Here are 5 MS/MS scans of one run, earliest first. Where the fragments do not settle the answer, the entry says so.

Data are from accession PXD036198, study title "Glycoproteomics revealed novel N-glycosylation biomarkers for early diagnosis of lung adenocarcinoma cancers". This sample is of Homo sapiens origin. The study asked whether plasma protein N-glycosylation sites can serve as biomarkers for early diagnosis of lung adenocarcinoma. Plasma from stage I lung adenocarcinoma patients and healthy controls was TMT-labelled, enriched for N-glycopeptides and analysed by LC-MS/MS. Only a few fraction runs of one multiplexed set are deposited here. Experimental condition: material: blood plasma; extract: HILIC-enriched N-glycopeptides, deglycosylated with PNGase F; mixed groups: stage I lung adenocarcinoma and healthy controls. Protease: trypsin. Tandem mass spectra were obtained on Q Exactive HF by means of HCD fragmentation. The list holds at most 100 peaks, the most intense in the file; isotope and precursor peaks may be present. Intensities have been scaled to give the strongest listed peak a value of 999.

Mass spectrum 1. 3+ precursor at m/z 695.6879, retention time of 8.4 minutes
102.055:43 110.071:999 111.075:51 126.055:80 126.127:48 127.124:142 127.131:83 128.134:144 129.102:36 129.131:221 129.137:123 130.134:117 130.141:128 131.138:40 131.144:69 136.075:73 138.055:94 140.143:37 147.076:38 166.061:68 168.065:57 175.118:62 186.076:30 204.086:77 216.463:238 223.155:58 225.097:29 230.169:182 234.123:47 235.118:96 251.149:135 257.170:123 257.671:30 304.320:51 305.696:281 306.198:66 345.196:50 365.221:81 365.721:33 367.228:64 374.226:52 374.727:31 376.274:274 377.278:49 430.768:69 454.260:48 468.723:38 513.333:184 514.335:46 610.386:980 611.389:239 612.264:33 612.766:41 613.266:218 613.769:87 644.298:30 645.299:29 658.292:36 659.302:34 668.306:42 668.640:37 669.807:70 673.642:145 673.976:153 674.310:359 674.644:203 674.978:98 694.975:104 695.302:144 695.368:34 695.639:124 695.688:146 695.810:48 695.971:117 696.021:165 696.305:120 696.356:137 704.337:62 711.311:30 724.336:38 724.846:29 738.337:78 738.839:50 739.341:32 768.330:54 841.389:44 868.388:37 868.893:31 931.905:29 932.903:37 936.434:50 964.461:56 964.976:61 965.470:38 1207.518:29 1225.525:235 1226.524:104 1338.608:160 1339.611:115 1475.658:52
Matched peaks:
y_1	376.274
y_2	513.333
y_2^2	257.170
y_3	610.386
y_3^2	305.696
y_4^2	374.226
y_5^2	430.768
b_1	367.228
b_2	454.260
b_9^2	612.264
internal-LH-CO	223.155
internal-SH	225.097
internal-HP	235.118
internal-LH	251.149
immonium H	110.071
cleaved tag	230.169
reporter	126.127
reporter	127.124
reporter	127.131
reporter	128.134
reporter	129.131
reporter	129.137
reporter	130.134
reporter	130.141
reporter	131.138
reporter	131.144
immonium H 13C	111.075
y_2^2 13C	257.671
y_3^2 13C	306.198
y_4^2 13C	374.727
y_1 13C	377.278
y_2 13C	514.335
y_3 13C	611.389
b_9^2 13C	612.766
b_9^2 13C2	613.266
b_9^2 13C3	613.769
Putative IDs:
1. (+229.16)-HSHN(+0.98)NNSSDLHPHK(+229.16) as its M+2 isotope (prob. 40%)
2. (+229.16)-HSHNNN(+0.98)SSDLHPHK(+229.16) as its M+2 isotope (prob. 30%)
3. (+229.16)-HSHNN(+0.98)NSSDLHPHK(+229.16) as its M+2 isotope (prob. 20%)

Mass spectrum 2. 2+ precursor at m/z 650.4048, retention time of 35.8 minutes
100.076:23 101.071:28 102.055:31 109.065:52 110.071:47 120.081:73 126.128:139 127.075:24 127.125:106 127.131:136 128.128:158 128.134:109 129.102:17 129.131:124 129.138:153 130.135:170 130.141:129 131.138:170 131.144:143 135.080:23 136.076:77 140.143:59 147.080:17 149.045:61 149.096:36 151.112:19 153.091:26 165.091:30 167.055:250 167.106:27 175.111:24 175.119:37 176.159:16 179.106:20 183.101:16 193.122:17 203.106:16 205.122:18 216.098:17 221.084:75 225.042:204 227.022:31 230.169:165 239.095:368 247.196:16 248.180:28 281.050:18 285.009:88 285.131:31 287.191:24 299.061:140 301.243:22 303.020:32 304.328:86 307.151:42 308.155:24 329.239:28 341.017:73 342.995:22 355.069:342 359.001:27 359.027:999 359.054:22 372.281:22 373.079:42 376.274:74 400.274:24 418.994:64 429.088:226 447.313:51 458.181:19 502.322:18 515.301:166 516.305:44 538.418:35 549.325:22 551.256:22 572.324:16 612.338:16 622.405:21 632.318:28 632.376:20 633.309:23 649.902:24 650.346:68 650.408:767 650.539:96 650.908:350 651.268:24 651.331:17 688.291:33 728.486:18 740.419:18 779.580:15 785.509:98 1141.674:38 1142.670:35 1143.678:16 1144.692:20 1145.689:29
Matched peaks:
y_1	376.274
y_2	447.313
y_5	728.486
y_6	785.509
b_1	287.191
b_2	400.274
b_3	515.301
b_4	572.324
b_6	740.419
a_2	372.281
p^2	650.408
cleaved tag	230.169
reporter	126.128
reporter	127.125
reporter	127.131
reporter	128.128
reporter	128.134
reporter	129.131
reporter	129.138
reporter	130.135
reporter	130.141
reporter	131.138
reporter	131.144
b_3 13C	516.305
p^2 13C	650.908
Putative IDs:
1. (+229.16)-GIDGPAIAK(+229.16) (prob. 80%)

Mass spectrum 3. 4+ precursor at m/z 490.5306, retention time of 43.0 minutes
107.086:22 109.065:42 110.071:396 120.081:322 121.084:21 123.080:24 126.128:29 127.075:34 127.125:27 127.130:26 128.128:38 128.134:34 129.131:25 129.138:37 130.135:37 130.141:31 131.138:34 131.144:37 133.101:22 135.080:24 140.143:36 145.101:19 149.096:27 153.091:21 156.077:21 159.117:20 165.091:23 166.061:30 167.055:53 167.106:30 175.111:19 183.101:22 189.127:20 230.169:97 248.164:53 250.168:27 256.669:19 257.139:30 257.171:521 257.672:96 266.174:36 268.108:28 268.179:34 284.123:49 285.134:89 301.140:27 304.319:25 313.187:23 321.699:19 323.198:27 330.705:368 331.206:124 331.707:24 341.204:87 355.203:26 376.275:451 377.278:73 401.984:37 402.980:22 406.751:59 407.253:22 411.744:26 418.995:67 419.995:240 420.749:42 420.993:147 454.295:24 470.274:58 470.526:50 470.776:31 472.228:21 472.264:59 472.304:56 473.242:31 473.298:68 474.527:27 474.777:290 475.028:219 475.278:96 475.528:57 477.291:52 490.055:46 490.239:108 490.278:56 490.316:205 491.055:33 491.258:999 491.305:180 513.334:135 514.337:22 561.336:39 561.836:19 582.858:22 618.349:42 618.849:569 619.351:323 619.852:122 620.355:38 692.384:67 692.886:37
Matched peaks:
y_1	376.275
y_2	513.334
y_2^2	257.171
y_3^2	330.705
y_6^2	472.264
internal-PAD	284.123
immonium H	110.071
immonium F	120.081
cleaved tag	230.169
reporter	126.128
reporter	127.125
reporter	127.130
reporter	128.128
reporter	128.134
reporter	129.131
reporter	129.138
reporter	130.135
reporter	130.141
reporter	131.138
reporter	131.144
immonium F 13C	121.084
y_2^2 13C	257.672
y_3^2 13C	331.206
y_3^2 13C2	331.707
y_1 13C	377.278
y_2 13C	514.337
Putative IDs:
1. (+229.16)-NLSM(+15.99)PLLPADFHK(+229.16) as its M+2 isotope (prob. 80%)
2. (+229.16)-N(+0.98)LSM(+15.99)PLLPADFHK(+229.16) as its M+1 isotope (prob. 5%)
A deamidated peptide is hard to tell from a heavier isotope of the unmodified one.

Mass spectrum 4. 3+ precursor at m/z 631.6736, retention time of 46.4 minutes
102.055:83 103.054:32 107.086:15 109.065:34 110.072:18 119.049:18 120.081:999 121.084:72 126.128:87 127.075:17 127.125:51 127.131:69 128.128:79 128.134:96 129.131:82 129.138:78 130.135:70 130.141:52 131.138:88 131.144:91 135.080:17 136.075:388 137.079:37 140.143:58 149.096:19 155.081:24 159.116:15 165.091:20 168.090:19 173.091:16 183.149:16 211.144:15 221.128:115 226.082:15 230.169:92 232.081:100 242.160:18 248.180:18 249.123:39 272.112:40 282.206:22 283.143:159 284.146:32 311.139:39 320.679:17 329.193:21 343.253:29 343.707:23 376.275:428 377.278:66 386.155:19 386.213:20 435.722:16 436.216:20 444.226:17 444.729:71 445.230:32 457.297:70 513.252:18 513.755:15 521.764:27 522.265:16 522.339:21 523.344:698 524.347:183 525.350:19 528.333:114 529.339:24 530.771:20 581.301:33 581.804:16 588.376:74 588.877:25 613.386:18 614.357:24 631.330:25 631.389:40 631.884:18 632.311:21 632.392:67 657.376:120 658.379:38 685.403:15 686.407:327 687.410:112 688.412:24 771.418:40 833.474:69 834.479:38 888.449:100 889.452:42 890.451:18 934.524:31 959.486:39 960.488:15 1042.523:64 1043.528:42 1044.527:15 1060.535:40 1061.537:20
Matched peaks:
y_1	376.275
y_2	523.344
y_3	686.407
y_3^2	343.707
y_4	833.474
y_5	934.524
b_1	343.253
b_2	457.297
b_3	528.333
b_4	657.376
b_5	771.418
internal-AT-H2O	155.081
internal-AT	173.091
internal-TF-CO	221.128
internal-TF	249.123
internal-FY-CO	283.143
internal-FY	311.139
immonium E	102.055
immonium F	120.081
immonium Y	136.075
cleaved tag	230.169
reporter	126.128
reporter	127.125
reporter	127.131
reporter	128.128
reporter	128.134
reporter	129.131
reporter	129.138
reporter	130.135
reporter	130.141
reporter	131.138
reporter	131.144
immonium F 13C	121.084
immonium Y 13C	137.079
internal-FY-CO 13C	284.146
y_1 13C	377.278
y_2 13C	524.347
y_2 13C2	525.350
b_3 13C	529.339
b_4 13C	658.379
y_3 13C	687.410
y_3 13C2	688.412
y_4 13C	834.479
Putative IDs:
1. (+229.16)-LNAENN(+0.98)ATFYFK(+229.16) as its M+2 isotope (prob. 85%)
2. (+229.16)-LNAENNATFYFK(+229.16) as its M+3 isotope (prob. 5%)
A deamidated peptide is hard to tell from a heavier isotope of the unmodified one.
Elemental formula: C82[13C]8H133N17[15N]2O25; Explained intensity: 77%; Cleavages seen: 10 of 11

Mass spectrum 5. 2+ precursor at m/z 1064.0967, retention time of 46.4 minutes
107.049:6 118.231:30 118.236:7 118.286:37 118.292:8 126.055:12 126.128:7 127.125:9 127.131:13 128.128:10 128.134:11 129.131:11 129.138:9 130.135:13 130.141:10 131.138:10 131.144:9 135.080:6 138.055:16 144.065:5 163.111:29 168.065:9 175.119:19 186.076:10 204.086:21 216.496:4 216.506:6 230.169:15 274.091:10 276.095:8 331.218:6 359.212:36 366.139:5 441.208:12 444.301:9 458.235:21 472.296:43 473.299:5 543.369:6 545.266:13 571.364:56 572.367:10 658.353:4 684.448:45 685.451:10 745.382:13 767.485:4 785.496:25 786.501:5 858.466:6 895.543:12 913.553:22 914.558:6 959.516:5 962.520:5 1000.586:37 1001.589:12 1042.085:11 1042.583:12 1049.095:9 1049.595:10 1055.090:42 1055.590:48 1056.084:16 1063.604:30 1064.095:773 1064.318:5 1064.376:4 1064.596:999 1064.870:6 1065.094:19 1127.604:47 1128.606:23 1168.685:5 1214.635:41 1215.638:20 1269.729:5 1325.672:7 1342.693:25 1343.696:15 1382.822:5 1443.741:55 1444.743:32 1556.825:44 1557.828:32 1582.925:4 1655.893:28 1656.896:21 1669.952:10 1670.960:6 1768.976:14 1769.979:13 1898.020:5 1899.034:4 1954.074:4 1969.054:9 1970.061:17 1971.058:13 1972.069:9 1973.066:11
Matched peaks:
y_1	175.119
y_4	458.235
y_5	545.266
y_6	658.353
y_7	745.382
y_8	858.466
y_9	959.516
y_11	1127.604
y_12	1214.635
y_13	1342.693
y_14	1443.741
y_15	1556.825
y_16	1655.893
y_17	1768.976
b_1	359.212
b_2	472.296
b_3	571.364
b_4	684.448
b_5	785.496
b_6	913.553
b_7	1000.586
b_9	1168.685
b_10	1269.729
b_13	1582.925
b_14	1669.952
y_4-NH3	441.208
y_13-NH3	1325.672
b_5-H2O	767.485
b_6-H2O	895.543
a_1	331.218
a_2	444.301
a_3	543.369
p-H2O^2	1055.090
p^2	1064.095
cleaved tag	230.169
reporter	126.128
reporter	127.125
reporter	127.131
reporter	128.128
reporter	128.134
reporter	129.131
reporter	129.138
reporter	130.135
reporter	130.141
reporter	131.138
reporter	131.144
b_2 13C	473.299
b_3 13C	572.367
b_4 13C	685.451
b_5 13C	786.501
b_6 13C	914.558
b_7 13C	1001.589
p-H2O^2 13C	1055.590
p-H2O^2 13C2	1056.084
p^2 13C	1064.596
p^2 13C2	1065.094
y_11 13C	1128.606
y_12 13C	1215.638
y_13 13C	1343.696
y_14 13C	1444.743
y_15 13C	1557.828
y_16 13C	1656.896
b_14 13C	1670.960
y_17 13C	1769.979
Putative IDs:
1. (+229.16)-EIVLTQSPATLSLSPGER (prob. 99%)
Elemental formula: C90[13C]4H160N23[15N]O31; Explained intensity: 88%; Cleavages seen: 14 of 17